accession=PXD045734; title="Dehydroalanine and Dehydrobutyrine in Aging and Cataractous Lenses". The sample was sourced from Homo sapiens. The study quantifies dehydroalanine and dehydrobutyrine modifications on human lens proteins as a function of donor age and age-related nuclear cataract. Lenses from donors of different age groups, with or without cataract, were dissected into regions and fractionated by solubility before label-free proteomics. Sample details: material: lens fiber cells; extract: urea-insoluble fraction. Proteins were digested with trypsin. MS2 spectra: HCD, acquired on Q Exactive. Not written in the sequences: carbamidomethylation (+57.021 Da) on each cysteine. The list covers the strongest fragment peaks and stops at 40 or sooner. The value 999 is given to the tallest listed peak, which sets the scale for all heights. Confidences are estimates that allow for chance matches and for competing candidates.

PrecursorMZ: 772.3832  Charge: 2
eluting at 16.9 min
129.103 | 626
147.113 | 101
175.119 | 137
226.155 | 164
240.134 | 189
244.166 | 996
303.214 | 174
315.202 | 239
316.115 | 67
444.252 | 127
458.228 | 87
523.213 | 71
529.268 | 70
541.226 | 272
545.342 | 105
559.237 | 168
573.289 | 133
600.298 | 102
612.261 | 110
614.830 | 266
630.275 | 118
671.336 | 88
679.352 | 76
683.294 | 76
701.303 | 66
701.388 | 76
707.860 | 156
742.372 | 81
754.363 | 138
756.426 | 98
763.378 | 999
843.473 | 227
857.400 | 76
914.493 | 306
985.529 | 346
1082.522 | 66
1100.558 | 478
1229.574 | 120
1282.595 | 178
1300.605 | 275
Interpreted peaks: [(147.113, "y1"), (244.166, "y2"), (315.202, "y3"), (573.289, "y5"), (701.388, "y6"), (914.493, "y9"), (985.529, "y10"), (1100.558, "y11"), (614.830, "y12++"), (679.352, "y13++"), (707.860, "y14++"), (316.115, "b3"), (559.237, "b5"), (630.275, "b6"), (1229.574, "b12"), (1300.605, "b13"), (129.103, "y1-H2O"), (226.155, "y2-H2O"), (541.226, "b5-H2O"), (612.261, "b6-H2O"), (683.294, "b7-H2O"), (1082.522, "b11-H2O"), (1282.595, "b13-H2O"), (763.378, "precursor-H2O++"), (458.228, "int(AKEE)")]
Match: EGEKDAAAAKEEAPK
Confidence in the match: firm, 99%
PTMs: none | Formula: C64H106N18O26 | Calculated monoisotopic mass: 1542.7526 Da | Precursor mass error: -0.5 ppm | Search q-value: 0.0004 | Protein: Brain acid soluble protein 1 (BASP1, P80723) | Location: 70-84 | Organism: Homo sapiens | Order not shown by the fragments: none